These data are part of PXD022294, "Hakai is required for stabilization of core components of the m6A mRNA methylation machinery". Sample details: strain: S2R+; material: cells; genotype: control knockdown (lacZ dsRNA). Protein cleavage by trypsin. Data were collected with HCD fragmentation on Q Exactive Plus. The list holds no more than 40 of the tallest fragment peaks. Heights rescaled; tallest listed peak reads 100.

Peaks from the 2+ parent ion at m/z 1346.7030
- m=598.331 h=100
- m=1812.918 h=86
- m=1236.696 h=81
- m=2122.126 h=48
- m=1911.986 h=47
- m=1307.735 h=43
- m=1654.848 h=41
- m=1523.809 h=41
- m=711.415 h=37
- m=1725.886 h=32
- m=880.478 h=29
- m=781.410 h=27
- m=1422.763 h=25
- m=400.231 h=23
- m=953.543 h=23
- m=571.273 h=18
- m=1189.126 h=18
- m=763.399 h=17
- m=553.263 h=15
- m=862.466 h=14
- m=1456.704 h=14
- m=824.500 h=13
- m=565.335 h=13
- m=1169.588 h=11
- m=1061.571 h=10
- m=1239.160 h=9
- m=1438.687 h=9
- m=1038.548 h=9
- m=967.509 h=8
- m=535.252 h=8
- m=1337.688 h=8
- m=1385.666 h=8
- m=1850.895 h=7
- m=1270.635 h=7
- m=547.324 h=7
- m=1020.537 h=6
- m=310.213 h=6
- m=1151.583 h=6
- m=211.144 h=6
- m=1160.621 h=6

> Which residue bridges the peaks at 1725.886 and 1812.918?
The residue matching the gap of 87.032 is serine (S), residue mass 87.032.

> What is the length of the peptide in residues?
Number of residues: 26.

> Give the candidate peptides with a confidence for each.
TDVGPTPIVSAMTDAPSVEILPTPQR
Assignment confidence: firm

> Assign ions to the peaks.
598.331 [y5], 1812.918 [y17], 1236.696 [y11], 2122.126 [y20], 1911.986 [y18], 1307.735 [y12], 1654.848 [y15], 1523.809 [y14], 711.415 [y6], 1725.886 [y16], 880.478 [b9], 781.410 [b8], 1422.763 [y13], 400.231 [y3], 953.543 [y8], 571.273 [b6], 1189.126 [y23²⁺], 763.399 [b8-H2O], 553.263 [b6-H2O], 862.466 [b9-H2O], 1456.704 [b15], 824.500 [y7], 1169.588 [b12], 1061.571 [y20²⁺], 1438.687 [b15-H2O], 1038.548 [b11], 967.509 [b10], 1337.688 [parent-H2O²⁺], 1385.666 [b14], 1850.895 [b19-H2O], 1270.635 [b13], 1020.537 [b11-H2O], 310.213 [int. PIV], 1151.583 [b12-H2O], 211.144 [int. PI], 1160.621 [y22²⁺]

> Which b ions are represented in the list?
b6, b8, b9, b10, b11, b12, b13, b14 and b15.

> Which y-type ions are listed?
y3, y5, y6, y7, y8, y11, y12, y13, y14, y15, y16, y17, y18, y20, y22 and y23.